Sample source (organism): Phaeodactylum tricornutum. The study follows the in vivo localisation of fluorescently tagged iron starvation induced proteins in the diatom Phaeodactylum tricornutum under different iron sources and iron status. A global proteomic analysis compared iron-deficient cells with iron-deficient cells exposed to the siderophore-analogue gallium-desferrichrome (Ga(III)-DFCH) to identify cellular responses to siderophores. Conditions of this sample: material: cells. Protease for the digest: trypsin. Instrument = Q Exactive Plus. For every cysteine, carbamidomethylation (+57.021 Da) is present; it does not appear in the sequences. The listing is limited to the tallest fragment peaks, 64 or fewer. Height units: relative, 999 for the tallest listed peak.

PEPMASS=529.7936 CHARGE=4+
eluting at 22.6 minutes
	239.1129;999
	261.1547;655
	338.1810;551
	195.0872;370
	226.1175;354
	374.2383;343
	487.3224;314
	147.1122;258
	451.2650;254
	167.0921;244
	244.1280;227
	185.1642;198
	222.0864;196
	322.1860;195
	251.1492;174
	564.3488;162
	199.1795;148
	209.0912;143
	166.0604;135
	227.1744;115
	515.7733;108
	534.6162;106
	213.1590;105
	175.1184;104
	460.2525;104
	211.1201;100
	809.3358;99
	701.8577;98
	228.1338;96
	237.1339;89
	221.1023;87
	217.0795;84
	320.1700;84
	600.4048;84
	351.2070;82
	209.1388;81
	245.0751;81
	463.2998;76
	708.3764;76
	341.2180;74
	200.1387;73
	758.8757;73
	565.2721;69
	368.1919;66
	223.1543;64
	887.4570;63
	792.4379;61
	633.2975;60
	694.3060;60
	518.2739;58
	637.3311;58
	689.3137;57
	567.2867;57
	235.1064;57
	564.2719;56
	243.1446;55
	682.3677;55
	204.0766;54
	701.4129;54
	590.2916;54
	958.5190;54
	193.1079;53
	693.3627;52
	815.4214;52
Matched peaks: y1 +K 147.1122; y2 +N 261.1547; y3 +I 374.2383; y4 +L 487.3224; y5 +L 600.4048; y8 +DEN 958.5190; y12²⁺ 708.3764; y13³⁺ +H 518.2739; b2 +TH 239.1129; b3 +V 338.1810; b4 +I 451.2650; b5 +L 564.3488; b6 +H 701.4129; b6²⁺ 351.2070; b9²⁺ +SNQ 515.7733; b11²⁺ +KD 637.3311; b12²⁺ +E 701.8577; b13²⁺ +N 758.8757; b14²⁺ +L 815.4214; y2-H2O 243.1446; y2-NH3 244.1280; b2-H2O 221.1023; b3-H2O 320.1700; a2 211.1201; internal VI-CO 185.1642; internal IL-CO 199.1795; internal NL-CO 200.1387; internal HV-CO 209.1388; internal VI 213.1590; internal DE-CO 217.0795; internal LH-CO 223.1543; internal IL 227.1744; internal NL 228.1338; internal HV 237.1339; internal DE 245.0751; internal LH 251.1492; internal NLL 341.2180; internal HVIL 463.2998
Best match: THVILHSNQKDENLLINK, 99%
Modifications: none
Chemical formula: C92H154N28O29
Monoisotopic mass: 2115.1437 Da
Precursor mass error: +0.8 ppm
Backbone bonds with an ion: 14 of 17
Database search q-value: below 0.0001
Precursor neutral mass: 2115.145 Da
Order not shown by the fragments: T1-H2, S7-Q9